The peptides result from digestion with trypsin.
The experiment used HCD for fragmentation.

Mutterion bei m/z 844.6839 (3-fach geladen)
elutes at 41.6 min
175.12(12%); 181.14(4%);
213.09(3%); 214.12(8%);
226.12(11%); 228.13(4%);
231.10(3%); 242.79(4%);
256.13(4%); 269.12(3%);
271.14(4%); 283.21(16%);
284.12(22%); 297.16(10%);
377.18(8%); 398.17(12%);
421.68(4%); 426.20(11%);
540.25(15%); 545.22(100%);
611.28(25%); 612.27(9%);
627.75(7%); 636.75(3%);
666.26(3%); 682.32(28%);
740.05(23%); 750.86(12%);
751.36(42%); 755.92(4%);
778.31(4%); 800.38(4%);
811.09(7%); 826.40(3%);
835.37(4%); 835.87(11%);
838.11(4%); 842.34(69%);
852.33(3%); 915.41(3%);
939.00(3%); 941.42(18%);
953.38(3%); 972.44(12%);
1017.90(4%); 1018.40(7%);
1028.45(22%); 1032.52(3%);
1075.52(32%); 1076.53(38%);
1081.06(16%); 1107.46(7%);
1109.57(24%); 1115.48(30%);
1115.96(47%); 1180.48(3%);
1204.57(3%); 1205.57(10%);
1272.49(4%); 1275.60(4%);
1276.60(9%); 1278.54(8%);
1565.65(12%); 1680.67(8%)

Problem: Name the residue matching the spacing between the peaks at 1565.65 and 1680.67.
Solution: Delta = 115.02; match: asparagine (N) with deamidation (residue mass 115.03).

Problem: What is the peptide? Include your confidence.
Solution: ATEPVC(cam)GHN(deam)GETYSSVC(cam)AAYSDR
Certainty: secure
Alternatives: none found

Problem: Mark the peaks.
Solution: y1 = 175.12; internal-TE-H2O = 213.09; internal-TE = 231.10; b3-H2O = 284.12; y3 = 377.18; y7 2+ = 421.68; y4 = 540.25; y5 = 611.28; internal-PVC(cam)GHN(deam) = 666.26; y6 = 682.32; y7 = 842.34; y8 = 941.42; y18 2+ = 1017.90; y18 2+ iso1 = 1018.40; y9 = 1028.45; y10 = 1115.48; y20 2+ = 1115.96; y21 2+ = 1180.48; y11 = 1278.54; y14 = 1565.65; y15 = 1680.67